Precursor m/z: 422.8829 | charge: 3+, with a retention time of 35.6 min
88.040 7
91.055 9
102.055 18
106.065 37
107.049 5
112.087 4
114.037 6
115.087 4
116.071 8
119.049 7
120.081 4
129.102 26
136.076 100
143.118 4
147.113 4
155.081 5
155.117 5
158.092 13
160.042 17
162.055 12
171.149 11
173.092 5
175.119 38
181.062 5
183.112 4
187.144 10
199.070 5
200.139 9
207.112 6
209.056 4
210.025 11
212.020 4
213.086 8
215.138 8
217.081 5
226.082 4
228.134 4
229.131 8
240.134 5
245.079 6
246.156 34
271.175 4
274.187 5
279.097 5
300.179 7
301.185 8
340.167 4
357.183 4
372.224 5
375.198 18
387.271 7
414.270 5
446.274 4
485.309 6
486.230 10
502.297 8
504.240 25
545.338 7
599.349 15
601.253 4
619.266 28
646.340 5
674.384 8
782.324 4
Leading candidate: AKTIAYDEEAR - 99%
Mods: none; Molecular formula: C54H87N15O20; Precursor mass error: +1.3 ppm; Share of listed intensity explained: 54%; From protein: Chaperonin GroEL 2 (groEL2, A0QQU5); Species: Mycolicibacterium smegmatis
Labelled peaks:
* 136.076 = Imm-Y
* 175.119 = y1
* 246.156 = y2
* 619.266 = y5
* 504.240 = y4
* 102.055 = Imm-E
* 375.198 = y3
* 158.092 = y1-NH3
* 187.144 = internal-TI-CO
* 486.230 = y4-H2O
* 200.139 = b2
* 229.131 = y2-NH3
* 301.185 = b3
* 215.138 = internal-TI
* 88.040 = Imm-D
* 485.309 = b5
* 414.270 = b4
* 279.097 = internal-YD
* 357.183 = y3-H2O
* 601.253 = y5-H2O
* 112.087 = Imm-R-NH3
* 183.112 = b2-NH3
* 782.324 = y6

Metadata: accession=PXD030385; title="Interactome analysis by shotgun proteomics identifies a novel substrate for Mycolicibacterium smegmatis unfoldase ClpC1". The sample was prepared from Mycolicibacterium smegmatis MC2 155. Recorded for this sample: strain: MC2155; treatment: anti-FLAG co-immunoprecipitation. The enzyme used for digestion was trypsin. Mass spectrometer: Q Exactive.